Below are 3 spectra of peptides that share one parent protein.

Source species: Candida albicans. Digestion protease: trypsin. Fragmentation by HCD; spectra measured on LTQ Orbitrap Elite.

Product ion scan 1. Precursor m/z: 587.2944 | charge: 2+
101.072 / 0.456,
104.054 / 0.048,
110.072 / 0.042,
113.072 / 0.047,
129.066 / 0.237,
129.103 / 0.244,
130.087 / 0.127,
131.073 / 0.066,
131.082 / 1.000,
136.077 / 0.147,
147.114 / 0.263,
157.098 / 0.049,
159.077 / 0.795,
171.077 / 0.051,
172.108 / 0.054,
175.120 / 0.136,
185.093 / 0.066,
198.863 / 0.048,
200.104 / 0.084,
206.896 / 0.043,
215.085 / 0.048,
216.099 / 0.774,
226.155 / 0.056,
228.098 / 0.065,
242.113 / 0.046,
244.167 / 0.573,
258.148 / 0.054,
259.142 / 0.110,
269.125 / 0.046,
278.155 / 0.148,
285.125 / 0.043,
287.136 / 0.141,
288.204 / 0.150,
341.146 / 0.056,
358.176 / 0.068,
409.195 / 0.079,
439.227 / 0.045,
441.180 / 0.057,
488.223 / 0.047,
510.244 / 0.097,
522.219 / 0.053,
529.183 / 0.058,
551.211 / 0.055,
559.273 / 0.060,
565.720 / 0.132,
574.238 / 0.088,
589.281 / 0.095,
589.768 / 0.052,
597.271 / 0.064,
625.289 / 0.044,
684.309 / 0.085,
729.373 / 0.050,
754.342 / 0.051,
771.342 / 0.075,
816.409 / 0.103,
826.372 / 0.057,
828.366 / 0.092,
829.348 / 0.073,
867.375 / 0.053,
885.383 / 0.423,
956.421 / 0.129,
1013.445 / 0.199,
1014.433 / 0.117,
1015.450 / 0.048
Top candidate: SAQASAVEADPK
Match confidence: very high, 99%
Peak assignments: 101.072 Q immonium, 129.103 y1-H2O, 130.087 y1-NH3, 131.082 a2, 147.114 y1, 159.077 b2, 226.155 y2-H2O, 244.167 y2, 258.148 internal-SAV, 259.142 a3, 269.125 b3-H2O, 287.136 b3, 341.146 b4-NH3, 358.176 b4, 559.273 y5, 729.373 y7, 816.409 y8

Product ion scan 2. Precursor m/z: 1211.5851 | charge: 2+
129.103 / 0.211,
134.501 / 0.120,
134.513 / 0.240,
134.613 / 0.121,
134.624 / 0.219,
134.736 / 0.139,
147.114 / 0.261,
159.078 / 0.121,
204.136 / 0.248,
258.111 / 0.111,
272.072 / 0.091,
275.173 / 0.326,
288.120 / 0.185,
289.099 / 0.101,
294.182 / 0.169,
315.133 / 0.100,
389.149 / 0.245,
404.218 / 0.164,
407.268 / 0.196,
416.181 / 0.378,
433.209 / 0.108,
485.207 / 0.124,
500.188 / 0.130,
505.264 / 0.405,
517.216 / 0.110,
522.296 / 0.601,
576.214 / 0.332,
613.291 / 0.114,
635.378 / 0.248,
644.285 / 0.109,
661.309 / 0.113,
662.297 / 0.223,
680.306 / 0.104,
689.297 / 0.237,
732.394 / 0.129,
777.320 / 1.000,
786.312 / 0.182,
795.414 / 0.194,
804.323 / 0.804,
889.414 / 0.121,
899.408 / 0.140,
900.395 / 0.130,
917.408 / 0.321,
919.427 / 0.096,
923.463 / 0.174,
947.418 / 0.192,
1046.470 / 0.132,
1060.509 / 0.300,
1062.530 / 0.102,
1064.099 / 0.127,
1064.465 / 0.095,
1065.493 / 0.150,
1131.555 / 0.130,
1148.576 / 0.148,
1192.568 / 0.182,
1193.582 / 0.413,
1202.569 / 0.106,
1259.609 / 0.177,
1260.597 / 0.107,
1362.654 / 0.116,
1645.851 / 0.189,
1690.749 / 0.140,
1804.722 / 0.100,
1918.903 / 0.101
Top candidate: NDREFN[+0.9840]GIIAQTTNDNITEAGK
Match confidence: very high, 99%
Peak assignments: 129.103 y1-H2O, 147.114 y1, 204.136 y2, 258.111 internal-EAG, 275.173 y3, 404.218 y4, 433.209 internal-FN[+0.9840]GI, 505.264 y5, 644.285 b5-H2O, 662.297 b5, 732.394 y7, 777.320 b6, 1060.509 b9, 1065.493 b19-H2O(2+), 1131.555 b10, 1202.569 prec-H2O(2+), 1259.609 b11, 1362.654 y13, 1645.851 y16

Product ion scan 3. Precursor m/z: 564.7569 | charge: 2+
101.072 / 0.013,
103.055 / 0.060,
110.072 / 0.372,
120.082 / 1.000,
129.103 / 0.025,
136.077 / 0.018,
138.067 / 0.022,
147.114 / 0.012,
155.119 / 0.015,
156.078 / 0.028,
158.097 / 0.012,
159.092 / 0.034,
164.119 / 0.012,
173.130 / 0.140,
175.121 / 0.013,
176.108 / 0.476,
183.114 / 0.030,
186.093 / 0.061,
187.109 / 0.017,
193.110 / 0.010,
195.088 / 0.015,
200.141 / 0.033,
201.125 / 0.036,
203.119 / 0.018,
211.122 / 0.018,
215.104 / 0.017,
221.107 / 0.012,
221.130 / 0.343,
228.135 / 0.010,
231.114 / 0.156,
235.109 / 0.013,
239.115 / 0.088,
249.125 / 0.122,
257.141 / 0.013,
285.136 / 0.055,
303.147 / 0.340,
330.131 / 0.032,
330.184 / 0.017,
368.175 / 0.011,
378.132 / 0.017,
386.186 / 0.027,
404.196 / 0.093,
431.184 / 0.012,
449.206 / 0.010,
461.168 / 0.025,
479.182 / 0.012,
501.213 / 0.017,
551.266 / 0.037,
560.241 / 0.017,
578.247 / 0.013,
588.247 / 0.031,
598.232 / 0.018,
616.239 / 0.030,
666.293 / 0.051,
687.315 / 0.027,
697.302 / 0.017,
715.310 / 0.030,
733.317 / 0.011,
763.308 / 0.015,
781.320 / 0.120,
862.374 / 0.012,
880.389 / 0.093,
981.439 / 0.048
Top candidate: FTVDDFTHF
Match confidence: very high, 99%
Peak assignments: 110.072 H immonium, 120.082 F immonium, 173.130 internal-TV-CO, 183.114 internal-TV-H2O, 187.109 internal-VD-CO, 201.125 internal-TV, 211.122 internal-TH-CO, 215.104 internal-VD, 221.130 a2, 231.114 b2-H2O, 239.115 internal-TH, 249.125 b2, 285.136 y2-H2O, 303.147 y2, 330.131 internal-VDD, 330.184 b3-H2O, 378.132 internal-DDF, 386.186 y3-H2O, 404.196 y3, 479.182 internal-DDFT, 501.213 internal-DFTH, 551.266 y4, 560.241 b5-H2O, 578.247 b5, 666.293 y5, 763.308 y6-H2O, 781.320 y6, 862.374 y7-H2O, 880.389 y7, 981.439 y8

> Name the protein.
Cytochrome b-c1 complex reductase subunit, mitochondrial (COR1, A0A1D8PP59).

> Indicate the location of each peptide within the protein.
NDREFNGIIAQTTNDNITEAGK (85-106), SAQASAVEADPK (132-143), FTVDDFTHF (322-330).

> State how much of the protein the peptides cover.
43 of the 439 residues, or 10%.